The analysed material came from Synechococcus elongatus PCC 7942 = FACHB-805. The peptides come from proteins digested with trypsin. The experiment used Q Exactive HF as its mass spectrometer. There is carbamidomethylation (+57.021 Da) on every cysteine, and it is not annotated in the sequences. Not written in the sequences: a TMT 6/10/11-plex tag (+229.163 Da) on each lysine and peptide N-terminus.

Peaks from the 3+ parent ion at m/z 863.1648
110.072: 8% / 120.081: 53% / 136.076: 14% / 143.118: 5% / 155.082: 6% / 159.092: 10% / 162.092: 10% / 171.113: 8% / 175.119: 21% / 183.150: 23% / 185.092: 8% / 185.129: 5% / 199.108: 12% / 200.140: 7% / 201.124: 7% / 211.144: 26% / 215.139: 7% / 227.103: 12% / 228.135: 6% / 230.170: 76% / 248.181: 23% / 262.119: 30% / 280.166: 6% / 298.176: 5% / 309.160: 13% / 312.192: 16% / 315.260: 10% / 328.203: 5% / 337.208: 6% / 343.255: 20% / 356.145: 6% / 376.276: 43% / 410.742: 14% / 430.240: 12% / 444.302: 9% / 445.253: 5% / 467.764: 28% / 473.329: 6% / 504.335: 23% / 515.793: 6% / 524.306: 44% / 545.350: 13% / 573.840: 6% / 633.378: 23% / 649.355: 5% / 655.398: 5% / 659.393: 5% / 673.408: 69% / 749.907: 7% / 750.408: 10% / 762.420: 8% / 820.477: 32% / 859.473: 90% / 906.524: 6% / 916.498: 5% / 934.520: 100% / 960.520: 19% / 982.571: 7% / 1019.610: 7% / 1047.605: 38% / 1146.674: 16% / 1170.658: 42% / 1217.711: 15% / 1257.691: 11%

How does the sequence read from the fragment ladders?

The precursor's neutral mass is 2586.473 Da, given m/z 863.1648 and charge 3+.

y series read C-terminus first; origin at water plus a proton (19.018):
y1 376.276: +357.258 = K(+229.16)
y2 504.335: +128.059 = Q
y3 633.378: +129.043 = E
y4 762.420: +129.042 = E
y5 859.473: +97.053 = P
y6 960.520: +101.047 = T
y8 1170.658: +210.138 = a mass that would fit L/I + P
y9 1257.691: +87.033 = S
Beyond the last y ion, up to the whole peptide (MH+): 1329.79 = a stretch that the mass alone does not identify

b ions read from the N-terminal end; the starting point is a proton (1.007):
b1 343.255: +342.248 = L/I with the terminal +229.16
b2 444.302: +101.047 = T
b3 545.350: +101.048 = T
b4 673.408: +128.058 = Q
b5 820.477: +147.069 = F
b6 934.520: +114.043 = N
b7 1047.605: +113.085 = L/I
b8 1146.674: +99.069 = V
b9 1217.711: +71.037 = A

b 1217.711 plus y 1257.691 differs from the neutral mass plus two protons by 113.09 = L/I

Combined: LTTQFNLVALS<210.138>TPEEQK. These steps give only the mass of each gap. L = Leu or Ile.

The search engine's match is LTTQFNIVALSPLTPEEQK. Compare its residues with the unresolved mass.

210.138 Da is PL, whose residues add up to 210.137.
Total: 2586.467 Da calculated, 2586.473 Da from the precursor.

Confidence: firm, 99%
Fragment annotation: y1+ = 376.276; y2+ = 504.335; y3+ = 633.378; y4+ = 762.420; y5+ = 859.473; y5++ = 430.240; y6+ = 960.520; y8+ = 1170.658; y9+ = 1257.691; b1+ = 343.255; b2+ = 444.302; b3+ = 545.350; b4+ = 673.408; b5+ = 820.477; b6+ = 934.520; b7+ = 1047.605; b8+ = 1146.674; b9+ = 1217.711; b4-H2O+ = 655.398; a1+ = 315.260; a6+ = 906.524; a7+ = 1019.610; internal VA-CO = 143.118; internal VA = 171.113; internal PL-CO = 183.150; internal SP = 185.092; internal AL = 185.129; internal TP = 199.108; internal NI-CO = 200.140; internal LS = 201.124; internal PL = 211.144; internal LT = 215.139; internal PE = 227.103; internal NI = 228.135; internal FN = 262.119; internal LSP-H2O = 280.166; internal LSP = 298.176; internal PLT = 312.192; internal PEE = 356.145; imm F = 120.081; cleaved tag = 230.170